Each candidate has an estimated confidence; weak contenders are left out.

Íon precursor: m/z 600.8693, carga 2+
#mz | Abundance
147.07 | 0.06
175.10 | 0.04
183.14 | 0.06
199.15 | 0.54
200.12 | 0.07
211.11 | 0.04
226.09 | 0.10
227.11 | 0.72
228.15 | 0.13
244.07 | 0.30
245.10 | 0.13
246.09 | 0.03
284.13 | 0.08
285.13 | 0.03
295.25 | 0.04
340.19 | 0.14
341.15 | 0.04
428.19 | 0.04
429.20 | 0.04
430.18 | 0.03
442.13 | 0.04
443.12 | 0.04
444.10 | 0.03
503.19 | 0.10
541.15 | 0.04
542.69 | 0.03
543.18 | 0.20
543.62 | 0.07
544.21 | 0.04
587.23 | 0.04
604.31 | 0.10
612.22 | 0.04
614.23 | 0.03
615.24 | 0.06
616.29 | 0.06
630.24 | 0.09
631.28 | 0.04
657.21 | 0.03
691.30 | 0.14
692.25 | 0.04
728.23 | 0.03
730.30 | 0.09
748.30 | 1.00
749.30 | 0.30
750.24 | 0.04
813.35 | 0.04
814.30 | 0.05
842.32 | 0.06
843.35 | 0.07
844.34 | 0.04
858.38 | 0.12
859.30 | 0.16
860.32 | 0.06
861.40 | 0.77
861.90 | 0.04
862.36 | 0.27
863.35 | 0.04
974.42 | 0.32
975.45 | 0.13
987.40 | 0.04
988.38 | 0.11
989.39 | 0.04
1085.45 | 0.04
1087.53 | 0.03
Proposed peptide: LLILGSTGTLGR
P(correct): 99%
Modifications: none | Molecular formula: C53H97N15O16 | Error: +0.2 ppm | Bonds covered: 8 of 11 | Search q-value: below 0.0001 | Protein match: NmrA-like (Tery_3162, Q10ZN4) | Residues: 3-14 | Taxon: Trichodesmium erythraeum | Measured neutral mass: 1199.724 Da | Residues whose order the peaks leave open: G8-G11
Assigned peaks: y1+ (175.10), y5+ (503.19), y6+ (604.31), y7+ (691.30), y8+ (748.30), y9+ (861.40), y10+ (974.42), y11+ (1087.53), b2+ (227.11), b3+ (340.19), y4-H2O+ (428.19), y4-NH3+ (429.20), y6-NH3+ (587.23), y8-H2O+ (730.30), y9-H2O+ (843.35), a2+ (199.15), y7+ isotope (692.25), y8+ isotope (749.30), y10+ isotope (975.45)

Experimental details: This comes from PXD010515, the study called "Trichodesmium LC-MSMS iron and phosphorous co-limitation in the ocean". In terms of species, the sample is from Trichodesmium erythraeum IMS101. Recorded for this sample: strain: IMS101. The proteins underwent trypsin digestion. Spectra from Orbitrap Fusion. The fragment scans are low resolution (about ±0.5 m/z).